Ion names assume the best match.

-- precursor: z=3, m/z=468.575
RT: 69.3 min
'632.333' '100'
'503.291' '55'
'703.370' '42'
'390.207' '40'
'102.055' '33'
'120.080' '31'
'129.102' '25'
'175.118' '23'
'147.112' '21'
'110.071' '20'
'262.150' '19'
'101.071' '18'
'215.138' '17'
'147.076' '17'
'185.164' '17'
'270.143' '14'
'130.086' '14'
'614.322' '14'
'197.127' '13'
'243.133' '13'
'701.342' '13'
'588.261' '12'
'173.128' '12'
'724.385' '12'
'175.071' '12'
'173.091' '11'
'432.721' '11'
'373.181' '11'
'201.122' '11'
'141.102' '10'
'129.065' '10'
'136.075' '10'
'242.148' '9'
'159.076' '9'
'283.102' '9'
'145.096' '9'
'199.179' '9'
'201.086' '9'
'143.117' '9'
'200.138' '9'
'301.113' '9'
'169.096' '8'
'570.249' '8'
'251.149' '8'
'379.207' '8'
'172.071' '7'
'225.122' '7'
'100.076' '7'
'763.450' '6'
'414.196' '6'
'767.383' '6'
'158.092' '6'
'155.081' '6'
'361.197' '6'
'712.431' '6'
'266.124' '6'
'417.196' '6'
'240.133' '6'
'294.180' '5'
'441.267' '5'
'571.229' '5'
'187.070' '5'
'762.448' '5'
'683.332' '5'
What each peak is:
101.07: Imm-Q
102.06: Imm-E
147.08: a2
158.09: y1-NH3
159.08: int. EG-CO
172.07: int. GN
173.09: int. AE-CO
173.13: int. SL-CO
175.07: b2
175.12: y1
187.07: int. EG
201.09: int. AE
201.12: int. SL
215.14: int. LE-CO
225.12: int. LE-H2O
242.15: int. IQ
243.13: int. LE
262.15: y2
270.14: b3-H2O
283.10: int. EGN-H2O
301.11: int. EGN
373.18: y3-NH3
390.21: y3
414.20: int. LEGN
417.20: b4
503.29: y4
570.25: b6-H2O
571.23: b6-NH3
588.26: b6
614.32: y5-H2O
632.33: y5
683.33: b7-H2O
701.34: b7
703.37: y6
Likeliest peptide: SSLEGNLAEIQSR (0.99)
Formula: C57H98N18O23
Calculated mass: 1402.7052 Da
Explained intensity: 65%
Bond coverage: 9 of 12
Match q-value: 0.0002
Protein match: Keratin, type I cytoskeletal 13-like (LOC115575999, A0A671WCZ8)
Protein positions: 337-349
Stretches of unproven order: L3-E4, G5-N6

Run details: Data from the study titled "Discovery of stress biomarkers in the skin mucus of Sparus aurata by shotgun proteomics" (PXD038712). Sample organism: Sparus aurata. Sample conditions: material: skin mucus; treatment: hypoxia. The protease used was trypsin. Mass spectrometer used: Q Exactive.